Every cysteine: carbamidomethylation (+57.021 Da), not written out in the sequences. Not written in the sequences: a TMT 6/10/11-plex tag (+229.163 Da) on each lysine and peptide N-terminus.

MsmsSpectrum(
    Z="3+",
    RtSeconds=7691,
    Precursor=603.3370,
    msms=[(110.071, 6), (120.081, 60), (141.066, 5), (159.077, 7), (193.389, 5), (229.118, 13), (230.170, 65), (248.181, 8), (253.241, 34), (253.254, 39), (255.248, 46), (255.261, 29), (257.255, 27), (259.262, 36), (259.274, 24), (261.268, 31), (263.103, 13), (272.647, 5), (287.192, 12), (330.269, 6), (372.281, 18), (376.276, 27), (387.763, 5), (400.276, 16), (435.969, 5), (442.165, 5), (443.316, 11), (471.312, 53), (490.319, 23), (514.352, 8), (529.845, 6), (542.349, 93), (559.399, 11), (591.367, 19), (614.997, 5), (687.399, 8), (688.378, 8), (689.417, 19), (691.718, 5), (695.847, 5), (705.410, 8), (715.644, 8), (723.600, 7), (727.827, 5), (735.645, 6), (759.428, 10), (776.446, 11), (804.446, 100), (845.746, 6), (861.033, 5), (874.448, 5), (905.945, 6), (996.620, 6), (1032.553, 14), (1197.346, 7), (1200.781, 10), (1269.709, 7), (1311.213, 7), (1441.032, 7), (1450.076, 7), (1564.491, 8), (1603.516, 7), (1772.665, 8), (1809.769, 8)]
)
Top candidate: GIAAFDLDANTNK
How sure: 0.99
Elemental formula: C74[13C]8H132N18[15N]2O25; Mass error: +0.6 ppm; Bonds covered: 11 of 12; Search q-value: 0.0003; From protein: Protocadherin Fat 4 (MGAL_10B063064, A0A8B6DLH2); Residues the ladder does not order: L7-D8
Peak annotations: {"120.081": "F immonium", "229.118": "internal-DL", "230.170": "tag ion", "263.103": "internal-FD", "287.192": "b1", "372.281": "a2", "376.276": "y1", "400.276": "b2", "443.316": "a3", "471.312": "b3", "490.319": "y2", "514.352": "a4", "542.349": "b4", "591.367": "y3", "687.399": "y4-H2O", "688.378": "y4-NH3", "689.417": "b5", "705.410": "y4", "776.446": "y5", "804.446": "b6", "874.448": "y6-NH3", "1032.553": "b8"}

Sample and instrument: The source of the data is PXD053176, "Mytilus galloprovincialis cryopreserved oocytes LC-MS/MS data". The sample originates from Mytilus galloprovincialis. Experimental condition: material: oocytes; multiplexed conditions: seawater control, DMSO 1.5 M, ethylene glycol 1.5 M, each cryoprotectant with flash freezing or monitored slow freezing; fraction: 4. Enzyme used for proteolysis: trypsin. The measurements were made on LTQ Orbitrap Elite.